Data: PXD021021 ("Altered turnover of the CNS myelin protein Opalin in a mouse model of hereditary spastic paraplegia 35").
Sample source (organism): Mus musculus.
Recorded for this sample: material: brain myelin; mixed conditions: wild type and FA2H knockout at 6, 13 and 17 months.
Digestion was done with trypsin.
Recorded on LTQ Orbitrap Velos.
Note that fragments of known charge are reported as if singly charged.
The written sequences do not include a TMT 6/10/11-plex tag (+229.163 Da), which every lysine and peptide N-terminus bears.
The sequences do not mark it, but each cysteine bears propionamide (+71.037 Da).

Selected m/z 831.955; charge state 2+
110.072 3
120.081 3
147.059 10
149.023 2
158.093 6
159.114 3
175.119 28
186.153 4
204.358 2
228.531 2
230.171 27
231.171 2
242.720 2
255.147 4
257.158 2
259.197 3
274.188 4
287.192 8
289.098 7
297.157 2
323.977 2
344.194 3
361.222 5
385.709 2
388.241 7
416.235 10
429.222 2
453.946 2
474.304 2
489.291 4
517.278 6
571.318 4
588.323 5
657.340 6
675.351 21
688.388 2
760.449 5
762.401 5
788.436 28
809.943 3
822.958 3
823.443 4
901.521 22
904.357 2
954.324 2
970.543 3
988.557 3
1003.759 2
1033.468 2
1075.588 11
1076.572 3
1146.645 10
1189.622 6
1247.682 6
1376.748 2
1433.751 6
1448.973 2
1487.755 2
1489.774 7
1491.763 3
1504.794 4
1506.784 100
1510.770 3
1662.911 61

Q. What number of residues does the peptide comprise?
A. Peptide length = 13 residues.

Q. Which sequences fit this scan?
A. GETASLLCNISVR (confidence 99%)

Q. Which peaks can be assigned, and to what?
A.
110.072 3 n/a
120.081 3 n/a
147.059 10 n/a
149.023 2 n/a
158.093 6 y1-NH3
159.114 3 n/a
175.119 28 y1
186.153 4 n/a
204.358 2 n/a
228.531 2 n/a
230.171 27 cleaved tag
231.171 2 n/a
242.720 2 n/a
255.147 4 n/a
257.158 2 y2-NH3
259.197 3 a1
274.188 4 y2
287.192 8 b1
289.098 7 int. CN
297.157 2 n/a
323.977 2 n/a
344.194 3 y3-NH3
361.222 5 y3
385.709 2 n/a
388.241 7 a2
416.235 10 b2
429.222 2 n/a
453.946 2 n/a
474.304 2 y4
489.291 4 a3
517.278 6 b3
571.318 4 y5-NH3
588.323 5 b4
657.340 6 b5-H2O
675.351 21 b5
688.388 2 n/a
760.449 5 n/a
762.401 5 y6
788.436 28 b6
809.943 3 n/a
822.958 3 parent-H2O²⁺
823.443 4 parent-NH3²⁺
901.521 22 b7
904.357 2 n/a
954.324 2 n/a
970.543 3 y8-H2O
988.557 3 y8
1003.759 2 n/a
1033.468 2 n/a
1075.588 11 y9
1076.572 3 n/a
1146.645 10 y10
1189.622 6 b9
1247.682 6 y11
1376.748 2 y12
1433.751 6 n/a
1448.973 2 n/a
1487.755 2 n/a
1489.774 7 n/a
1491.763 3 n/a
1504.794 4 n/a
1506.784 100 n/a
1510.770 3 n/a
1662.911 61 parent

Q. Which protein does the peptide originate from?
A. Immunoglobulin superfamily member 8 (Igsf8, Q8R366), residues 453 to 465.

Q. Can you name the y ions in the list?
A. y1, y2, y3, y4, y6, y8, y9, y10, y11 and y12.

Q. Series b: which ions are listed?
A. b1, b2, b3, b4, b5, b6, b7 and b9.

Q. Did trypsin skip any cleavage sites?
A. None present.